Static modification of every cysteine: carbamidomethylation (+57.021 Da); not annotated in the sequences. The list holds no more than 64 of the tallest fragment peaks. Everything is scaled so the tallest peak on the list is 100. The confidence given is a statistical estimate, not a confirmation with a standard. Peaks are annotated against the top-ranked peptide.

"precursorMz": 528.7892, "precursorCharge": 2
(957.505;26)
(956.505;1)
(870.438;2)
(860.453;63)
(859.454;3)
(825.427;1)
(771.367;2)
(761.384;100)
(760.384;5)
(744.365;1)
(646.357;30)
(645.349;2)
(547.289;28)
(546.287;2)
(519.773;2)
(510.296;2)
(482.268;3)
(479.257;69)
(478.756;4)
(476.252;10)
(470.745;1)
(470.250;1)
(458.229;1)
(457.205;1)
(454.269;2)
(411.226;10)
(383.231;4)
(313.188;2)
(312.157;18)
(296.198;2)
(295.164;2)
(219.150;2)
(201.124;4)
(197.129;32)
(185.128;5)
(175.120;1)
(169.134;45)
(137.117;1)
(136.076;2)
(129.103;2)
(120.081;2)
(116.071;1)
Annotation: 761.38 (y(6)) | 479.26 (y(8) 2+) | 860.45 (y(7)) | 169.13 (a(2)) | 197.13 (b(2)) | 646.36 (y(5)) | 547.29 (y(4)) | 957.51 (y(8)) | 312.16 (int PVD) | 411.23 (b(4)) | 476.25 (y(3)) | 185.13 (y(1)) | 383.23 (a(4)) | 313.19 (y(2)) | 136.08 (immonium Y) | 296.20 (b(3)) | 510.30 (b(5)) | 744.37 (y(6)-NH3) | 470.25 (y(8)-H2O 2+) | 470.75 (y(8)-NH3 2+)
ID: VPVDVAYQR[Label:13C(6)15N(4)] (0.99)
Elemental formula: C41[13C]6H75N9[15N]4O14 | Calculated mass: 1055.5639 Da | Error: -0.1 ppm | Explained intensity: 91% | Bond coverage: 8 of 8 | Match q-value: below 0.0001 | Observed mass: 1055.564 Da | Order not fixed by the main ion series: none

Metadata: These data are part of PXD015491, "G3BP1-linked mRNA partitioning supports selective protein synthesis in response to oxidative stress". Organism: Homo sapiens. The study asks how the stress granule nucleator G3BP1 partitions mRNAs and proteins under arsenite-induced oxidative stress in prostate cancer PC-3 cells. For proteomics, APEX proximity labelling compared heavy SILAC cells expressing APEX-G3BP1 with light SILAC cells expressing empty APEX vector, with or without arsenite. Biotinylated proteins were pulled down with streptavidin and the light and heavy samples were mixed per run. Experimental condition: strain: PC-3; material: cells; extract: streptavidin pull-down of APEX-biotinylated proteins; silac mix: light empty-vector APEX control and heavy APEX-G3BP1. Enzyme used for proteolysis: trypsin. Mass spectrometer: Orbitrap Fusion Lumos. Fragmentation method: HCD.